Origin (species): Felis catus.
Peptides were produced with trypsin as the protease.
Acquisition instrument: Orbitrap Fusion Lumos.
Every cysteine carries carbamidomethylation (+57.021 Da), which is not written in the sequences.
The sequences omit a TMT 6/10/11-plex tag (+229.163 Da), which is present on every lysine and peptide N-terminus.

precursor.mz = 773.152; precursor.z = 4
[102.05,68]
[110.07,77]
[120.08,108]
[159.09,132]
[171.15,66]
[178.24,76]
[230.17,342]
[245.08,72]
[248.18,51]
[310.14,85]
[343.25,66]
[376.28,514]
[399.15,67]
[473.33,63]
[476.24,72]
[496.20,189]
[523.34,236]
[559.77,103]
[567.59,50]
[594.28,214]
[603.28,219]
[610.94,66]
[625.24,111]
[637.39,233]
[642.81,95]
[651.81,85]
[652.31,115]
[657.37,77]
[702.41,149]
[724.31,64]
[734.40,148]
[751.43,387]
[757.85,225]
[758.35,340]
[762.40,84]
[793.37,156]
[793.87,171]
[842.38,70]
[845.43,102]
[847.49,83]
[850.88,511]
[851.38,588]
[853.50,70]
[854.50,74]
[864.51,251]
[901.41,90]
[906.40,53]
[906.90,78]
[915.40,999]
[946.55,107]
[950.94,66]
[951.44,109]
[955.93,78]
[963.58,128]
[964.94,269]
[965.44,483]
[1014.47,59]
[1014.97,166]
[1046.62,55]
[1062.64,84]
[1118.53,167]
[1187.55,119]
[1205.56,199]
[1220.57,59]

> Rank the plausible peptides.
IYSHDGTDSPPDADEVVVVLNNFK
P(correct): 99%
Other possibilities: n/a

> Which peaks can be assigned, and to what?
102.05	immonium E
110.07	immonium H
120.08	immonium F
230.17	tag ion
245.08	internal DE
310.14	internal PPD
343.25	b1
376.28	y1
399.15	internal PDAD
496.20	internal PPDAD
523.34	y2
559.77	b8^2
594.28	b9-H2O^2
603.28	b9^2
625.24	internal PPDADE
637.39	y3
642.81	b10-H2O^2
651.81	b10^2
652.31	b10^2 isotope
734.40	y4-NH3
751.43	y4
757.85	b12^2
758.35	b12^2 isotope
793.37	b13^2
793.87	b13^2 isotope
845.43	b5
847.49	y5-NH3
850.88	b14^2
851.38	b14^2 isotope
864.51	y5
906.40	b15-H2O^2
906.90	b15-H2O^2 isotope
915.40	b15^2
946.55	y6-NH3
955.93	b16-H2O^2
963.58	y6
964.94	b16^2
965.44	b16^2 isotope
1014.47	b17^2
1062.64	y7
1118.53	b8
1187.55	b9-H2O
1205.56	b9

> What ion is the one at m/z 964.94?
m/z 964.94 = b16^2; the first 16 residues (IYSHDGTDSPPDADEV), charge 2+.